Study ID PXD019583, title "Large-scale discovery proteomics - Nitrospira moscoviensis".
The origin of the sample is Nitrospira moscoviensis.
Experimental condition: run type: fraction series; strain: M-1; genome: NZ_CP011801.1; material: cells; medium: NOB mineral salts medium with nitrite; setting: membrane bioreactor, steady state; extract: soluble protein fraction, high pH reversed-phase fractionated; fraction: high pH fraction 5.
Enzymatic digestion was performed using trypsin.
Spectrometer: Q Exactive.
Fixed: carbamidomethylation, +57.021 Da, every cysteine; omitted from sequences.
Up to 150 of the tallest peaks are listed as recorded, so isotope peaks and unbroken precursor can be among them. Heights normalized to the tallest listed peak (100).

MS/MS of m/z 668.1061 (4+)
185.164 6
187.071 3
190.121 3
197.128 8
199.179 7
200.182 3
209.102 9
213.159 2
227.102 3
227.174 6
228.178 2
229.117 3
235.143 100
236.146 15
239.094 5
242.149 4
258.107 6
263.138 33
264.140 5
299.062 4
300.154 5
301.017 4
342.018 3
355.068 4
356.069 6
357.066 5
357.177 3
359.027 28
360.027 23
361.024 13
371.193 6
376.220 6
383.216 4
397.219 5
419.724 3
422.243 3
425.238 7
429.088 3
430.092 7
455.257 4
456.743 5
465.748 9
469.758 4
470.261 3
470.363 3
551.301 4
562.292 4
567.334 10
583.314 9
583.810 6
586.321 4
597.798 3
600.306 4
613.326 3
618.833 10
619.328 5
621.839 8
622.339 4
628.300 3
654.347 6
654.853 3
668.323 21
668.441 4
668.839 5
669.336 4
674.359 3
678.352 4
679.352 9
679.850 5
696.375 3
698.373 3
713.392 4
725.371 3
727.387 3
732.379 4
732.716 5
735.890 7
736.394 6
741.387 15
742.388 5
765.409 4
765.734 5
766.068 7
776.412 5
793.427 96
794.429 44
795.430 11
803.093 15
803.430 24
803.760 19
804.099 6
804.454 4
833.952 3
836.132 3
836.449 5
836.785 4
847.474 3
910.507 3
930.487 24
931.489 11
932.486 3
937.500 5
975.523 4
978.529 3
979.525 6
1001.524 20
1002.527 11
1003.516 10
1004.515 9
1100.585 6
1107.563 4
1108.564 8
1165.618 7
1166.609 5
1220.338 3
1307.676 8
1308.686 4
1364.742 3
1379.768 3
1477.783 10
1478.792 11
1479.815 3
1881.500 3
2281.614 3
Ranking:
1. YVLVDREQPVLDAAVAHPELAAHR [99%]
Modifications: none; Calculated monoisotopic mass: 2668.4085 Da; Intensity explained: 64%; Backbone bonds with an ion: 16 of 23; Measured neutral mass: 2668.395 Da
Fragment ions: y3 (383.216) | y5 (567.334) | y6 (696.375) | y7 (793.427) | y7++ (397.219) | y8 (930.487) | y8++ (465.748) | y9 (1001.524) | y11++ (586.321) | y12++ (621.839) | y13++ (679.352) | y14++ (735.890) | y16++ (833.952) | y20+++ (732.379) | y21+++ (765.409) | y22+++ (803.093) | y23+++ (836.132) | b2 (263.138) | b3 (376.220) | b8 (1003.516) | b9 (1100.585) | y7-NH3 (776.412) | y8-H2O++ (456.743) | y12-NH3++ (613.326) | y14-NH3++ (727.387) | b13-NH3++ (741.387) | b18-H2O++ (978.529) | a2 (235.143) | a8 (975.523) | internal VL-CO (185.164) | internal DA (187.071) | internal PV (197.128) | internal AH (209.102) | internal VL (213.159) | internal PE (227.102) | internal LD (229.117) | internal AAV (242.149) | internal EQ (258.107) | internal LDA (300.154) | internal DAAV (357.177) | internal LDAA (371.193) | internal PVLD (425.238) | a2 iso1 (236.146) | b2 iso1 (264.140) | y12++ iso1 (622.339) | y13++ iso1 (679.850) | y20+++ iso1 (732.716) | y14++ iso1 (736.394) | y7 iso1 (794.429) | y7 iso2 (795.430) | y22+++ iso1 (803.430) | y22+++ iso2 (803.760) | y22+++ iso3 (804.099) | y8 iso1 (931.489) | y8 iso2 (932.486) | y9 iso1 (1002.527) | b8 iso1 (1004.515)